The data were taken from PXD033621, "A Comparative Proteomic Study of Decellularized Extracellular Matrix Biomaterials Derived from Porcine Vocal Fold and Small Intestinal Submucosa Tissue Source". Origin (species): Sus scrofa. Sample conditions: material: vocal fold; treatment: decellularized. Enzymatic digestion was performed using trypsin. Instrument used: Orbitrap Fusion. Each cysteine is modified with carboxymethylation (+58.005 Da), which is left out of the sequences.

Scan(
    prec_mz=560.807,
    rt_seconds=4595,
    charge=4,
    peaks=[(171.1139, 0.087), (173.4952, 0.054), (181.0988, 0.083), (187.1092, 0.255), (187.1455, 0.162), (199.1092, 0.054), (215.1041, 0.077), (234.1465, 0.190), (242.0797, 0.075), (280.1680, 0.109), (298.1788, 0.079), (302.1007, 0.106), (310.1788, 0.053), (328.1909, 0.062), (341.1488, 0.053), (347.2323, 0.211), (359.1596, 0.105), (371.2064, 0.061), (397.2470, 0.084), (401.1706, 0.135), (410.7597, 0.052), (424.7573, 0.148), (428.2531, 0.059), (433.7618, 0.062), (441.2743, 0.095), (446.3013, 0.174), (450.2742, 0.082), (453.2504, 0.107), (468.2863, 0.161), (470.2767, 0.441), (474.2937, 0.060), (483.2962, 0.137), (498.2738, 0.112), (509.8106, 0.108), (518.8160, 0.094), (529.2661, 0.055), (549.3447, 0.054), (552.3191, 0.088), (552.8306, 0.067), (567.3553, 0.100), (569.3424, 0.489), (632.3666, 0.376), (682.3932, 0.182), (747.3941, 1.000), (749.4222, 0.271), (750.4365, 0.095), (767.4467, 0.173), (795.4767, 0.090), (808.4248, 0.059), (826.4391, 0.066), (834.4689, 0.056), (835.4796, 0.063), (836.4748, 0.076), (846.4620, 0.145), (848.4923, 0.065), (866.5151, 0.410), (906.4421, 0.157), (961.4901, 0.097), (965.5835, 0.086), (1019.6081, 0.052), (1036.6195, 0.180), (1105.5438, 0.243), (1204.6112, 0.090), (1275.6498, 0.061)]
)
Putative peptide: KQNVVPTVVAVGSDVDADVLSK
Est. probability: 99%
Formula: C97H166N26O34
Explained intensity: 75%
Bonds covered: 15 of 21
Residues the ladder does not order: K1-N3, P6-T7, G12-S13, A17-D18, S21-K22
Explained peaks: 171.11 -> int VA, 181.10 -> int PT-H2O, 187.11 -> int DV-CO, 199.11 -> int PT, 215.10 -> int DV, 234.15 -> y2, 280.17 -> int VPT-H2O, 298.18 -> int VPT, 302.10 -> int DAD, 328.19 -> int DVL, 347.23 -> y3, 359.16 -> int VGSD, 371.21 -> b3, 397.25 -> int VVPT, 401.17 -> int DVDA, 424.76 -> b8-H2O++, 433.76 -> b8++, 446.30 -> y4, 453.25 -> b4-NH3, 468.29 -> int PTVVA, 470.28 -> b4, 474.29 -> b9-H2O++, 483.30 -> b9++, 509.81 -> b10-H2O++, 518.82 -> b10++, 552.32 -> b5-NH3, 567.36 -> int PTVVAV, 569.34 -> b5, 632.37 -> y6, 747.39 -> y7, 767.45 -> b7, 846.46 -> y8, 866.52 -> b8, 961.49 -> y9, 965.58 -> b9, 1036.62 -> b10, 1105.54 -> y11, 1204.61 -> y12, 1275.65 -> y13